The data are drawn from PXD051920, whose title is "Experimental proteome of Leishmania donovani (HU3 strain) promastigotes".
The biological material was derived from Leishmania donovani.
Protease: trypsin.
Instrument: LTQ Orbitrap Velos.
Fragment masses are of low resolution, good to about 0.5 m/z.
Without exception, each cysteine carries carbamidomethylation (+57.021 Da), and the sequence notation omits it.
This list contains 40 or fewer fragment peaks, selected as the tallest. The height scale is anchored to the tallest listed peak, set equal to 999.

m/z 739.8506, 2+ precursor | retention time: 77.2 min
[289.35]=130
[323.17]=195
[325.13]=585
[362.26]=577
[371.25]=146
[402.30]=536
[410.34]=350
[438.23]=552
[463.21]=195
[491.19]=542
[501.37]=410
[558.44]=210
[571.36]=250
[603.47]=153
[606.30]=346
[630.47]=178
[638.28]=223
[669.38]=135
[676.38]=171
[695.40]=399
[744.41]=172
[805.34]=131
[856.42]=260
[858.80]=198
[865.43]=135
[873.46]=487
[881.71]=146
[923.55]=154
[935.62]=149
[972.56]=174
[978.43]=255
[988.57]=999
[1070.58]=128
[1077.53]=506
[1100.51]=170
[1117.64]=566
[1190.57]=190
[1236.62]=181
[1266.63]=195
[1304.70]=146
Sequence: (-17.03)-QIHEDENEVINR (0.99)
Molecular formula: C61H95N19O24
Cleavages seen: 9 of 11
Protein's organism: Leishmania donovani
Assignments:
y8	988.57
b3	362.26
y9	1117.64
b4	491.19
y3	402.30
b9	1077.53
y7	873.46
y4	501.37
b5	606.30
y7-NH3	856.42
b8	978.43
a4	463.21
b10	1190.57
y10-H2O	1236.62
y5	630.47
y6	744.41
y9-NH3	1100.51
b11	1304.70
y2	289.35